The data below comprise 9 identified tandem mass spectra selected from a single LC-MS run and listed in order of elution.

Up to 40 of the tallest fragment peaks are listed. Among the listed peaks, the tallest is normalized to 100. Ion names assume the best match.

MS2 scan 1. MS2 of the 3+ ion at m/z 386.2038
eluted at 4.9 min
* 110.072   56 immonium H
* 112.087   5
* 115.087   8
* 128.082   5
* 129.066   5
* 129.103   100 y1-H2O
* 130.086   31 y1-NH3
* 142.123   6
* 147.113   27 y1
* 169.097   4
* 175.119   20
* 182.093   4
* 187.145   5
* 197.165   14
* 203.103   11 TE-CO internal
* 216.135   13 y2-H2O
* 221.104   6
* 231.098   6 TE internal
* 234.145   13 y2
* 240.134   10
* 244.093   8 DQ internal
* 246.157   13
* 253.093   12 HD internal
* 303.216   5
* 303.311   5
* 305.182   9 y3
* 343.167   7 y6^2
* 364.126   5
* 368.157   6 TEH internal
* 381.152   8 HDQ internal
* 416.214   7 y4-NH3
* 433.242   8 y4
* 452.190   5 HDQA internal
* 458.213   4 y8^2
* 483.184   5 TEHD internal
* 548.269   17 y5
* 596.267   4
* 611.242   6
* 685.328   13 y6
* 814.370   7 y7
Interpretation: KLTEHDQASK (confident)
Modified residues: none
Share of listed intensity explained: 74%
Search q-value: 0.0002
From protein: Nuclear mitotic apparatus protein 1 (Numa1, E9Q7G0)
Neutral mass: 1155.590 Da
Residues whose order the peaks leave open: K1-L2

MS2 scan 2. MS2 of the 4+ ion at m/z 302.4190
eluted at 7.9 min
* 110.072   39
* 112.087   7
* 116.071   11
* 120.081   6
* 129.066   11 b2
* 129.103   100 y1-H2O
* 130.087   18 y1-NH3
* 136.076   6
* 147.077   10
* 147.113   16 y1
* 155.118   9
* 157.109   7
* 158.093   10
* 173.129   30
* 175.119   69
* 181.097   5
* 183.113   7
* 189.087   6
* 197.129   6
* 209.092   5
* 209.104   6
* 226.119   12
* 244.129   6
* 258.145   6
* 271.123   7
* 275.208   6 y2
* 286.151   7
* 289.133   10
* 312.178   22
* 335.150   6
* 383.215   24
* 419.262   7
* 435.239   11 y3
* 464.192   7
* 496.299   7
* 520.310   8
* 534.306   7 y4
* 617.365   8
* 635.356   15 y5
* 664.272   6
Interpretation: GATVDKTVC[Carbamidomethyl]KK (fairly confident)
Modified residues: carbamidomethylation on C9
Share of listed intensity explained: 32%
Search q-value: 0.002
From protein: Pre-mRNA-processing-splicing factor 8 (Prpf8, Q99PV0)
Neutral mass: 1205.647 Da
Residues whose order the peaks leave open: G1-A2, T3-K6

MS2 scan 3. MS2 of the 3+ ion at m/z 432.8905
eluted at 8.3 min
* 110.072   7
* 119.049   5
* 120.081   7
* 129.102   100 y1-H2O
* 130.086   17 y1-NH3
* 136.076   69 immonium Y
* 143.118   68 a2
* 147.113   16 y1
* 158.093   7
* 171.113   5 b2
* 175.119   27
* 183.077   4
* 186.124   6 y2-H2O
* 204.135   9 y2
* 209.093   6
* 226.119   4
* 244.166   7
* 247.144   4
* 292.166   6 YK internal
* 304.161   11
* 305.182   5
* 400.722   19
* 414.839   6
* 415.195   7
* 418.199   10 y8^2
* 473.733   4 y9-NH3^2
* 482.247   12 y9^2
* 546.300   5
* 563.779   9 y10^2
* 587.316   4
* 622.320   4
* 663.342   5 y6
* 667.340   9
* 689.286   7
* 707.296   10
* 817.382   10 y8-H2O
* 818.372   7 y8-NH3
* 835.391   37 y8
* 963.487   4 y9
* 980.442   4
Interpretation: GIYKGDRESSGK (confident)
Modified residues: none
Share of listed intensity explained: 70%
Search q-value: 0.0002
From protein: Transmembrane emp24 domain-containing protein 2 (Tmed2, Q9R0Q3)
Neutral mass: 1295.650 Da
Residues whose order the peaks leave open: G1-I2, G5-D6, R7-S10

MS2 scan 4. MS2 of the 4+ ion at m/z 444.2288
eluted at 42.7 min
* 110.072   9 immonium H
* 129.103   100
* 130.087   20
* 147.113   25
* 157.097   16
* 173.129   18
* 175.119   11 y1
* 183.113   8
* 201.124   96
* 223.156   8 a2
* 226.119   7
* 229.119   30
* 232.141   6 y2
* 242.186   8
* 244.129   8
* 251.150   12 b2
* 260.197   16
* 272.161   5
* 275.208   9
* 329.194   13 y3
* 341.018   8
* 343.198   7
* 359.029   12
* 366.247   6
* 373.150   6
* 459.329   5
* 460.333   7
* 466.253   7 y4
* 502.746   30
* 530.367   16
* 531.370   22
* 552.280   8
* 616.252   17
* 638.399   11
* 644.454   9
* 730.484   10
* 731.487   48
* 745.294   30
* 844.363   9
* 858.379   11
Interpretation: LHTEGDQLLTAEHPGR (fairly confident)
Modified residues: none
Share of listed intensity explained: 9%
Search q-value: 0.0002
From protein: Periplakin (Ppl, Q9R269)
Neutral mass: 1772.886 Da
Residues whose order the peaks leave open: L1-H2, T3-E12

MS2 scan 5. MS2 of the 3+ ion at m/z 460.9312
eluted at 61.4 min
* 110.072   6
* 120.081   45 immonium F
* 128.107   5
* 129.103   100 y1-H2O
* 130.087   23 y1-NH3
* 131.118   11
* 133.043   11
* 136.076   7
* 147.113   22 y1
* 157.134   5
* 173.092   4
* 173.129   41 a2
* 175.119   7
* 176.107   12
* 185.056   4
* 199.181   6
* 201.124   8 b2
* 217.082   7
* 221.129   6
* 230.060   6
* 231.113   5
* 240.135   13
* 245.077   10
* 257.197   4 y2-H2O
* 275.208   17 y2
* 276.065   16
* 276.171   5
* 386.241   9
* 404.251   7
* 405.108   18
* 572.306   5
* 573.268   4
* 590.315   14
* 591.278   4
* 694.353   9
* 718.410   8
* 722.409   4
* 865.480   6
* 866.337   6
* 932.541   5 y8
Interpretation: TVFTTENSILKK (fairly confident)
Modified residues: none
Share of listed intensity explained: 52%
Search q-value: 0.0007
From protein: CTP synthase 2 (Ctps2, P70303)
Neutral mass: 1379.772 Da
Residues whose order the peaks leave open: T1-V2, F3-T4, T5-L10

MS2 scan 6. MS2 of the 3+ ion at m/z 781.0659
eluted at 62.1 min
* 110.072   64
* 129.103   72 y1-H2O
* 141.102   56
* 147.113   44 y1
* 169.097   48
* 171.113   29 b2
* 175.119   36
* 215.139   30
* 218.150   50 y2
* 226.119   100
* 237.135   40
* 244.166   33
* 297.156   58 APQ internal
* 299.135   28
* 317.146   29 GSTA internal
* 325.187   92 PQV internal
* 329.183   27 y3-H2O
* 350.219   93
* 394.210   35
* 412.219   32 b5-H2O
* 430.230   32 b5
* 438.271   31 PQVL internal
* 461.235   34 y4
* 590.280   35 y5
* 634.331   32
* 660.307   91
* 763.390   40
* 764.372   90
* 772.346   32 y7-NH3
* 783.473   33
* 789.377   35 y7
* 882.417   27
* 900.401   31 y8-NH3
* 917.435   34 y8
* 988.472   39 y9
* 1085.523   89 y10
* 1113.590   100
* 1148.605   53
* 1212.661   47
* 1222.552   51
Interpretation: LGSTAPQVLNTSSPAQQAENEAK (fairly confident)
Modified residues: none
Share of listed intensity explained: 42%
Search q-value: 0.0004
From protein: NSFL1 cofactor p47 (Nsfl1c, Q9CZ44)
Neutral mass: 2340.176 Da
Residues whose order the peaks leave open: L1-G2, S3-A5, P6-S13, Q17-A18, N20-E21

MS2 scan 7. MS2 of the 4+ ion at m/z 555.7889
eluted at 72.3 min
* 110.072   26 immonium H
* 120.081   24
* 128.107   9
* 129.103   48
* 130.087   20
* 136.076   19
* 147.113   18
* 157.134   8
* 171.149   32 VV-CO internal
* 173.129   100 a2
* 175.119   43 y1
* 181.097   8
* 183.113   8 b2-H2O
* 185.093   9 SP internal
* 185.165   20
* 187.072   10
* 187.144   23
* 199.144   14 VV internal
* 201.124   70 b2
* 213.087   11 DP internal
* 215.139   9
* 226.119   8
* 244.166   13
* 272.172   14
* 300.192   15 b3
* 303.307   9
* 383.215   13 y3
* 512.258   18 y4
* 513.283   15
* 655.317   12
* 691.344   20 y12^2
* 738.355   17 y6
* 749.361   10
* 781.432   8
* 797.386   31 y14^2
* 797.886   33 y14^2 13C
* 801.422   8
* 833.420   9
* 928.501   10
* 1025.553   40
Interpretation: SIVVIDPDTGRELSPEEAHR (fairly confident)
Modified residues: none
Share of listed intensity explained: 55%
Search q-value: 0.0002
From protein: Periplakin (Ppl, Q9R269)
Neutral mass: 2219.126 Da
Residues whose order the peaks leave open: S1-I2, V4-D6, P7-D8, T9-S14, P15-E16, A18-H19

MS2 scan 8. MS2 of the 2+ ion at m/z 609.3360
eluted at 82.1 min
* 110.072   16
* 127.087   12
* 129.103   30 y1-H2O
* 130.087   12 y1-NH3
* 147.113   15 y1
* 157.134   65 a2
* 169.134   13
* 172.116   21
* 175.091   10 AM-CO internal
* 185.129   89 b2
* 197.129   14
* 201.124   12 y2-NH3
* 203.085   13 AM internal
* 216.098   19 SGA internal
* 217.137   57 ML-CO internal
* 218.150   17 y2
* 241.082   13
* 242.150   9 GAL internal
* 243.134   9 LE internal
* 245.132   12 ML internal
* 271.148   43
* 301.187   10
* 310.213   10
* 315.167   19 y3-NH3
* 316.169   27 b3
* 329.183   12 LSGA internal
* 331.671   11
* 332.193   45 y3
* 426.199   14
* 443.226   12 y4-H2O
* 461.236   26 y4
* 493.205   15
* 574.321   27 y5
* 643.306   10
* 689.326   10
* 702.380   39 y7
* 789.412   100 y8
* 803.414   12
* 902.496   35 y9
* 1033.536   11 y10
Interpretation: LAMLSGALENAK (confident)
Modified residues: none
Share of listed intensity explained: 76%
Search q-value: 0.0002
From protein: Centrosomal protein POC5 (Poc5, Q9DBS8)
Neutral mass: 1216.657 Da
Residues whose order the peaks leave open: L1-A2, G6-A7

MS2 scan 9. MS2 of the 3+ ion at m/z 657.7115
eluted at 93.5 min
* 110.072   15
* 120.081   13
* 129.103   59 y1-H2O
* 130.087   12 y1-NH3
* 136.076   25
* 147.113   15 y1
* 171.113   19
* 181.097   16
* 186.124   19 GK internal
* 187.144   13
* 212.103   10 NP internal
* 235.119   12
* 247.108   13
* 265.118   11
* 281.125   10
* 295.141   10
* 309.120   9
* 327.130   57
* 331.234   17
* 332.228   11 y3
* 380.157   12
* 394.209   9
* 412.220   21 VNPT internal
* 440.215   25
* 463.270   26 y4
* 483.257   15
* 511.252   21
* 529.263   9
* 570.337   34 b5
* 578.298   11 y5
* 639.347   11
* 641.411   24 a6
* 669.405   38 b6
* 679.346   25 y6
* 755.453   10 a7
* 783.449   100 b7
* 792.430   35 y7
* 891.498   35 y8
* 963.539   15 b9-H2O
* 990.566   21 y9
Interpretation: IRVNSVNPTVVLTDMGKK (confident)
Modified residues: none
Share of listed intensity explained: 60%
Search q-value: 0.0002
From protein: Carbonyl reductase [NADPH] 2 (Cbr2, P08074)
Neutral mass: 1970.113 Da
Residues whose order the peaks leave open: I1-S5, P8-T9, G16-K17

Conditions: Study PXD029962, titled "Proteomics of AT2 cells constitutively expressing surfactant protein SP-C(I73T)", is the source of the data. The biological material was derived from Mus musculus. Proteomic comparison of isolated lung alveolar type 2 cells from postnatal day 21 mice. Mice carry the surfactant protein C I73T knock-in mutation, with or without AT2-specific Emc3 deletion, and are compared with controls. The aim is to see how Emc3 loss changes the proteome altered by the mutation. Proteolysis: trypsin. Instrument and fragmentation method: Q Exactive HF, HCD.